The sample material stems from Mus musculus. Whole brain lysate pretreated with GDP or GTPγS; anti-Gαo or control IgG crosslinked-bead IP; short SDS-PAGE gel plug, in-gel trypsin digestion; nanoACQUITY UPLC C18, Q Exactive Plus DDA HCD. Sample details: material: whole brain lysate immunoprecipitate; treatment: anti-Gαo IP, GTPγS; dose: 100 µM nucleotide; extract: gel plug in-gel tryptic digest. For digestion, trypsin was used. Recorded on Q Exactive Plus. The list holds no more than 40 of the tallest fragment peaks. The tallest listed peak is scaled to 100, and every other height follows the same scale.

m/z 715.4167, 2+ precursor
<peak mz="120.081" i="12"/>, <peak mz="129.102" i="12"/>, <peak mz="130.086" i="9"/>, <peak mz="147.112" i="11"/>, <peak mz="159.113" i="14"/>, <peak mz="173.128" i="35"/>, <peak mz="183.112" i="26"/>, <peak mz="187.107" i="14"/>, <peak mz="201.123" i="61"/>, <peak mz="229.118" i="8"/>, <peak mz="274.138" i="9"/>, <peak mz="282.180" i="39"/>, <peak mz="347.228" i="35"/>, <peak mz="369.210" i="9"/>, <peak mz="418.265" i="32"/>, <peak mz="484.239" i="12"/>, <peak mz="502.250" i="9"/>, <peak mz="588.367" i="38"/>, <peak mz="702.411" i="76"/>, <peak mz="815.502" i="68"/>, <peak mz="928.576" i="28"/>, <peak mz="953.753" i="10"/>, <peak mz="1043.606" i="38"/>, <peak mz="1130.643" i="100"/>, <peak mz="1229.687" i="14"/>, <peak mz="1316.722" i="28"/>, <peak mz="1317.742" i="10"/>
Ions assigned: y1-H2O at 129.102 | y1-NH3 at 130.086 | y1 at 147.112 | int SV-CO at 159.113 | a2 at 173.128 | b2-H2O at 183.112 | int SV at 187.107 | b2 at 201.123 | int DL at 229.118 | int SVS at 274.138 | b3-H2O at 282.180 | y3 at 347.228 | b4-H2O at 369.210 | y4 at 418.265 | b5-H2O at 484.239 | b5 at 502.250 | y6 at 588.367 | y7 at 702.411 | y8 at 815.502 | y9 at 928.576 | y10 at 1043.606 | y11 at 1130.643 | y12 at 1229.687 | y13 at 1316.722
Peptide matches:
#1 ISVSDLINGIASLK | high
Modifications: none | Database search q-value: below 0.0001 | Protein match: Leukocyte surface antigen CD47 (Cd47, Q61735) | Position in protein: 86-99 | Measured neutral mass: 1428.819 Da